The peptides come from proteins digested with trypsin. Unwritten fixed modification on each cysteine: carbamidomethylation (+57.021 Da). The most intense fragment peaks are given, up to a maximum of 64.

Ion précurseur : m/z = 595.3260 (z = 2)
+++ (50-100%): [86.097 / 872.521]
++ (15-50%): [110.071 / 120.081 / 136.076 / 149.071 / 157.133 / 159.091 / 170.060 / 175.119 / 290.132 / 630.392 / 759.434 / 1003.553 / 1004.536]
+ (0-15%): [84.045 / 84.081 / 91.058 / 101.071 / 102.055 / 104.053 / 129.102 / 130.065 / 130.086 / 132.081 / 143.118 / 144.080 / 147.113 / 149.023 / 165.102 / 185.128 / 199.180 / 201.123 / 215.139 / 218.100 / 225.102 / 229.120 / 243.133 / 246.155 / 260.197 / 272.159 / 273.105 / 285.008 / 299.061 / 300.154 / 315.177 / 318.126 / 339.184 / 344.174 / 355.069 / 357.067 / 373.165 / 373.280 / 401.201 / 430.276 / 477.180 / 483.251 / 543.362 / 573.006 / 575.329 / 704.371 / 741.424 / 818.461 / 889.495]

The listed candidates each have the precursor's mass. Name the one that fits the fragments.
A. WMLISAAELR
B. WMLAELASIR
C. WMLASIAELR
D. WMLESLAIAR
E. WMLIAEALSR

Option D.

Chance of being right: 99%
Assigned peaks:
- 84.045: Imm-E-H2O
- 86.097: Imm-L/I
- 102.055: Imm-E
- 104.053: Imm-M
- 157.133: int LA-CO
- 159.091: Imm-W
- 175.119: y1
- 185.128: int LA
- 201.123: int SL
- 215.139: int LE-CO
- 243.133: int LE
- 246.155: y2
- 272.159: int SLA
- 290.132: a2
- 318.126: b2
- 401.201: int ESLA
- 430.276: y4
- 543.362: y5
- 630.392: y6
- 741.424: y7-H2O
- 759.434: y7
- 872.521: y8
- 1003.553: y9